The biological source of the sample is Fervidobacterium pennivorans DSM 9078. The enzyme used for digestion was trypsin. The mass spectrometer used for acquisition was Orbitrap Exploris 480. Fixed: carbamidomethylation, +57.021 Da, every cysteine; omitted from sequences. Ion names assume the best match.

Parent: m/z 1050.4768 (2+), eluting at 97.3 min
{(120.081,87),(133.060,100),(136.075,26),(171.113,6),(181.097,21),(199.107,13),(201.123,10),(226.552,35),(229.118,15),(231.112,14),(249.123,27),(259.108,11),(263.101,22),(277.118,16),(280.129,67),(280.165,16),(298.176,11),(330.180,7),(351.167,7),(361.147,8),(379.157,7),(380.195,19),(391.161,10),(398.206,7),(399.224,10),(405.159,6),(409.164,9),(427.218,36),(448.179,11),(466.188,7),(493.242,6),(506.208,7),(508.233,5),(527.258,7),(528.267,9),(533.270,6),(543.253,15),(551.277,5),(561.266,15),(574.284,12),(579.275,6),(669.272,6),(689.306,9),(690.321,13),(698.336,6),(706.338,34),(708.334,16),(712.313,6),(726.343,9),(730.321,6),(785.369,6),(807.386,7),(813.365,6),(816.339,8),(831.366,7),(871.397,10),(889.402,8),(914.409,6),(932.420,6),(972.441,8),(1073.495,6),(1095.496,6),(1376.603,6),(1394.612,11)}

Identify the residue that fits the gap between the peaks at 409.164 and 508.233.
gap=99.069; residue=valine (V); residue mass=99.068

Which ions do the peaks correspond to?
mz,ion
133.06,y1+
280.13,y2+
409.16,y3+
508.23,y4+
706.34,y6+
807.39,y7+
379.16,b4+
466.19,b5+
579.28,b6+
726.34,b7+
889.40,b8+
1394.61,b13+
263.10,y2-NH3+
391.16,y3-H2O+
689.31,y6-NH3+
361.15,b4-H2O+
448.18,b5-H2O+
561.27,b6-H2O+
708.33,b7-H2O+
871.40,b8-H2O+
972.44,b9-H2O+
1073.50,b10-H2O+
1376.60,b13-H2O+
351.17,a4+
551.28,a6+
171.11,int. TP-CO
181.10,int. TP-H2O
199.11,int. TP
201.12,int. SI
229.12,int. VE
249.12,int. EF-CO
259.11,int. EF-H2O
277.12,int. EF
280.17,int. PTV-H2O
298.18,int. PTV
399.22,int. TPTV
405.16,int. TTSD
427.22,int. PTVE
574.28,int. PTVEF
120.08,imm F
136.08,imm Y

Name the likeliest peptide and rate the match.
AGSYSIFYTTSDTPTVEFN
Assignment confidence: 99%